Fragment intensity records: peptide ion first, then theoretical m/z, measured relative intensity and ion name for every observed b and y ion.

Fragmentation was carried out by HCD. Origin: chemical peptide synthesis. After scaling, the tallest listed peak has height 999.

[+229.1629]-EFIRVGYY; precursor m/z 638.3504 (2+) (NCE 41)
182.081 255 y1
345.145 111 y2
359.213 455 b1
388.237 311 b4^2+
402.166 11 y3
437.771 11 b5^2+
466.282 67 b6^2+
501.234 22 y4
506.281 999 b2
547.813 33 b7^2+
619.365 500 b3
657.336 100 y5
770.420 111 y6
917.488 366 y7

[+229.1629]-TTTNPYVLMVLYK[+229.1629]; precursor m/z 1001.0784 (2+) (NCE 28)
331.218 260 b1
376.276 519 y1
432.266 230 b2
533.313 330 b3
539.339 539 y2
647.356 999 b4
652.423 569 y3
744.409 100 b5
751.492 260 y4
882.532 310 y5
907.472 230 b6
995.616 500 y6
1006.541 480 b7
1094.684 150 y7
1119.625 330 b8
1250.665 240 b9
1257.748 60 y8
1349.734 260 b10
1354.801 719 y9
1462.818 240 b11
1468.844 140 y10
1569.891 80 y11
1625.881 70 b12
1670.939 90 y12

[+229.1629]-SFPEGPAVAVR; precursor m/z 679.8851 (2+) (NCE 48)
175.119 869 y1
258.169 10 y5^2+
274.187 100 y2
317.202 999 b1
345.224 120 y3
444.293 60 y4
448.253 10 y9^2+
464.271 599 b2
515.330 20 y5
561.323 20 b3
612.383 80 y6
669.404 380 y7
690.366 170 b4
747.387 549 b5
798.447 50 y8
844.440 30 b6
895.500 160 y9
915.477 130 b7
1014.546 10 b8
1042.568 40 y10
1184.651 20 b10

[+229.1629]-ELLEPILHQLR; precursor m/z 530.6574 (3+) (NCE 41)
175.119 140 y1
277.164 140 y4^2+
288.203 70 y2
333.706 30 y5^2+
359.213 360 b1
416.262 190 y3
438.774 20 y7^2+
472.297 789 b2
553.320 509 y4
585.381 649 b3
666.405 589 y5
714.424 999 b4
779.489 160 y6
811.476 100 b5
876.541 250 y7
924.560 70 b6
1005.584 20 y8
1037.644 10 b7

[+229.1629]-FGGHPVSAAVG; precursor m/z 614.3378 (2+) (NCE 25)
363.200 20 b5^2+
412.734 160 b6^2+
456.250 120 b7^2+
491.769 260 b8^2+
527.288 999 b9^2+
576.822 390 b10^2+
600.335 60 y7
628.340 140 b4
824.462 30 b6

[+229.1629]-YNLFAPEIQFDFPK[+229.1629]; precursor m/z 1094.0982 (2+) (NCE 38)
376.276 330 y1
393.234 240 b1
473.328 999 y2
507.276 539 b2
735.424 80 y4
767.429 519 b4
838.466 390 b5
882.492 60 y5
1010.551 40 y6
1064.561 80 b7
1123.635 20 y7
1177.646 40 b8
1305.704 20 b9
1349.730 70 y9
1420.767 20 y10
1567.836 30 y11

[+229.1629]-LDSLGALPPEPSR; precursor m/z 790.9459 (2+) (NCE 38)
175.119 350 y1
262.151 20 y2
343.254 260 b1
359.204 869 y3
458.281 729 b2
545.313 290 b3
585.299 100 y5
658.397 190 b4
682.352 799 y6
715.419 420 b5
786.456 999 b6
795.436 110 y7
866.473 60 y8
899.540 819 b7
923.495 280 y9
1036.579 90 y10
1123.611 549 y11
1222.688 80 b10
1238.638 230 y12

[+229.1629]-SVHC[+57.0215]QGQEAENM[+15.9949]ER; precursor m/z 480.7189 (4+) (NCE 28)
175.119 60 y1
283.124 90 y4^2+
304.162 100 y2
421.213 160 b5^2+
449.724 440 b6^2+
451.197 120 y3
513.753 749 b7^2+
553.330 80 b3
565.240 440 y4
578.274 999 b8^2+
613.793 360 b9^2+
694.282 380 y5
765.320 110 y6

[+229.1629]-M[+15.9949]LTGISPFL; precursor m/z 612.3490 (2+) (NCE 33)
132.102 40 y1
279.170 330 y2
376.223 759 y3
463.255 130 y4
490.290 80 b2
591.337 180 b3
648.359 320 b4
761.443 460 b5
848.475 999 b6
1092.596 50 b8

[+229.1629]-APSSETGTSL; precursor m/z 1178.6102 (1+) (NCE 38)
219.134 40 y2
301.207 999 b1
320.182 10 y3
398.260 90 b2
478.251 20 y5
485.292 150 b3
572.324 150 b4
701.367 280 b5
802.414 100 b6
859.436 90 b7
878.410 60 y9
960.484 60 b8
1047.516 30 b9

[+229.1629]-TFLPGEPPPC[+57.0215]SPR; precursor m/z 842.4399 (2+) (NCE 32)
175.119 20 y1
272.172 50 y2
331.218 230 b1
359.204 30 y3
405.700 20 y7^2+
478.286 569 b2
547.258 10 y10^2+
591.370 759 b3
616.287 40 y5
688.423 10 b4
713.340 60 y6
745.445 50 b5
810.393 999 y7
874.487 490 b6
939.435 20 y8
971.540 40 b7
996.457 60 y9
1093.510 769 y10
1206.594 100 y11
1353.662 100 y12
1509.761 10 b12